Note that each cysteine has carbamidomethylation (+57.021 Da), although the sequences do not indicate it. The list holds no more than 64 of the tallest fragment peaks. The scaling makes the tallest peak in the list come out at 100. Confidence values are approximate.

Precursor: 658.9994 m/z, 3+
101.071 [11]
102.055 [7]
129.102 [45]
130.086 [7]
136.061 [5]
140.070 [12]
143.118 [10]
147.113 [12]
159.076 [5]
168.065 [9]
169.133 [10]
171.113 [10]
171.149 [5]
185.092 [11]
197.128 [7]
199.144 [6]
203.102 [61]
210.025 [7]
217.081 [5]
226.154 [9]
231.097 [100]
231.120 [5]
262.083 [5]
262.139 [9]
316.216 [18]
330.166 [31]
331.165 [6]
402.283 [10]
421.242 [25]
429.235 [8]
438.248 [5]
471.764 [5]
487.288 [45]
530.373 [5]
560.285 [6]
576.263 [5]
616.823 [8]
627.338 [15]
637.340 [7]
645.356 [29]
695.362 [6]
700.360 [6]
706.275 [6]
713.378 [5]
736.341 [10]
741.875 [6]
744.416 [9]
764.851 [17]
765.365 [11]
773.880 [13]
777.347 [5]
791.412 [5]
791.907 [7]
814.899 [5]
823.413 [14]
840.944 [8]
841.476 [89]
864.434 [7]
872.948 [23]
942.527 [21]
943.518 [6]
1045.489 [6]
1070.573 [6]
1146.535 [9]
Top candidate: TEVVM(ox)NSQQTPVGTPKDK
Conf.: 99%
PTMs: oxidation on M5 | Share of listed intensity explained: 77% | Bond coverage: 13 of 17 | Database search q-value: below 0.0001 | Source protein: Paralemmin-1 (PALM, O75781) | Protein positions: 132-149 | Measured neutral mass: 1973.976 Da
Labelled peaks: Q immonium (101.07) | E immonium (102.06) | y1-H2O (129.10) | y1-NH3 (130.09) | y1 (147.11) | int. GT (159.08) | int. PV-CO (169.13) | int. VV-CO (171.15) | int. PV (197.13) | int. VV (199.14) | a2 (203.10) | int. PK (226.15) | b2 (231.10) | int. M(ox)N (262.08) | y2 (262.14) | b3 (330.17) | y8²⁺ (421.24) | b4 (429.24) | y9²⁺ (471.76) | y4 (487.29) | b5 (576.26) | y6-H2O (627.34) | y6 (645.36) | y13²⁺ (700.36) | y14-CH4SO²⁺ (741.88) | y7 (744.42) | y14-NH3²⁺ (765.37) | y14²⁺ (773.88) | b7 (777.35) | y15-CH4SO²⁺ (791.41) | y15-CH4SO²⁺ 13C (791.91) | y15-NH3²⁺ (814.90) | y15²⁺ (823.41) | y16-CH4SO²⁺ (840.94) | y8 (841.48) | y16-NH3²⁺ (864.43) | y16²⁺ (872.95) | y9 (942.53) | y10 (1070.57)

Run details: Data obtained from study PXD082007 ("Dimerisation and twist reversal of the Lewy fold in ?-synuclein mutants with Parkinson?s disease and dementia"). In terms of species, the sample is from Homo sapiens. The sample: material: brain; extract: sarkosyl-insoluble fraction; clinical group: Parkinson's disease; method: label-free LC-MS/MS, Q Exactive Plus. The protein sample was treated with trypsin for digestion. Frag. method: HCD.